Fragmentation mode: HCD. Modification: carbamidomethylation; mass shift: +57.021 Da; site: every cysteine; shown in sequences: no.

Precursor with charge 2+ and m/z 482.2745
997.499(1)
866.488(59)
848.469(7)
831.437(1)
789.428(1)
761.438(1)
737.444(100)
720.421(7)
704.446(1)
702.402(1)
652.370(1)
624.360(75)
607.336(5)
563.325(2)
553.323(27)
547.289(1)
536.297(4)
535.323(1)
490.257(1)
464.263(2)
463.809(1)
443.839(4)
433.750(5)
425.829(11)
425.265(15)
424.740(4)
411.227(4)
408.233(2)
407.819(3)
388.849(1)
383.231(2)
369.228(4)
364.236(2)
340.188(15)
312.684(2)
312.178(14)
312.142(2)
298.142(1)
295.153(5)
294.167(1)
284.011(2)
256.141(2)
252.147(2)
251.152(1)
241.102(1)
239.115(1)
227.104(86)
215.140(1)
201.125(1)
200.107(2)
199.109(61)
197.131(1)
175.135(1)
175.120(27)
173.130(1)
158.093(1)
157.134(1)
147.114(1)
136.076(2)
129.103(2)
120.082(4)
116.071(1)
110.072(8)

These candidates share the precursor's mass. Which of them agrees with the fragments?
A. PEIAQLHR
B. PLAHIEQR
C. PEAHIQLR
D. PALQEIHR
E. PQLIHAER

Option A.

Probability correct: 99%
Assignments: y1 (175.120), y2 (312.178), y3 (425.265), y4 (553.323), y5 (624.360), y5^2+ (312.684), y6 (737.444), y6^2+ (369.228), y7 (866.488), y7^2+ (433.750), b2 (227.104), b3 (340.188), b4 (411.227), b6 (652.370), b7 (789.428), y1-NH3 (158.093), y2-H2O (294.167), y2-NH3 (295.153), y3-NH3 (408.233), y4-NH3 (536.297), y5-NH3 (607.336), y6-NH3 (720.421), y7-H2O (848.469), y7-H2O^2+ (424.740), a2 (199.109), a4 (383.231), a7 (761.438), internal-LH (251.152), imm(H) (110.072)